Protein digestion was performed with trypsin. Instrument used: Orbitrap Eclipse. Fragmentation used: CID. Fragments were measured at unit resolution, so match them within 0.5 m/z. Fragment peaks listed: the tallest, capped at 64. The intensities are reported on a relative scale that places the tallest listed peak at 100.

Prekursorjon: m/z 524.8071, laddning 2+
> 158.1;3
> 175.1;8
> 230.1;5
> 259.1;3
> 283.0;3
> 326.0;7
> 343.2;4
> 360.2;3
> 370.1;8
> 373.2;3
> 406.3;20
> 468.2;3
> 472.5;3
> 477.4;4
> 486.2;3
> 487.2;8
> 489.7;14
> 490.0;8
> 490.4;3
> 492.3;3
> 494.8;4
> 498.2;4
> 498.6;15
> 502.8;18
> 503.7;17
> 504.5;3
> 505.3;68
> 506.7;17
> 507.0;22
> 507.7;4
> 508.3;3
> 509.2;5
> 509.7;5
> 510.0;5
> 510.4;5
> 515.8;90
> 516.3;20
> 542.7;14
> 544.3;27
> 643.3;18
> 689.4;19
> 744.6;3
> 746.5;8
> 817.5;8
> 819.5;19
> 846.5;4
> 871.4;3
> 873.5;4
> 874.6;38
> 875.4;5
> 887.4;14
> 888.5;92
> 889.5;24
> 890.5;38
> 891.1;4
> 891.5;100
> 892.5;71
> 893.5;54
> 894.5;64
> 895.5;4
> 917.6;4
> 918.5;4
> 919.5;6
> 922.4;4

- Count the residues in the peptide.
  7 residues long.

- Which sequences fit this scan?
  (tmtpro)-TVPSGQR
Chance of being right: 98%

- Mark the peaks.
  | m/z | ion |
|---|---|
| 175.1 | y1 |
| 360.2 | y3 |
| 544.3 | y5 |
| 643.3 | y6 |
| 406.3 | b1 |
| 505.3 | b2 |
| 689.4 | b4 |
| 746.5 | b5 |
| 874.6 | b6 |
| 158.1 | y1-NH3 |
| 343.2 | y3-NH3 |
| 487.2 | b2-H2O |
| 477.4 | a2 |
| 846.5 | a6 |
| 515.8 | precursor-H2O++ |
| 875.4 | b6 M+1 |

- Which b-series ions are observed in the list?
  b1, b2, b4, b5 and b6.

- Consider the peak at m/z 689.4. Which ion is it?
  The m/z 689.4 peak is b4, meaning the first 4 residues (TVPS), charge 1+.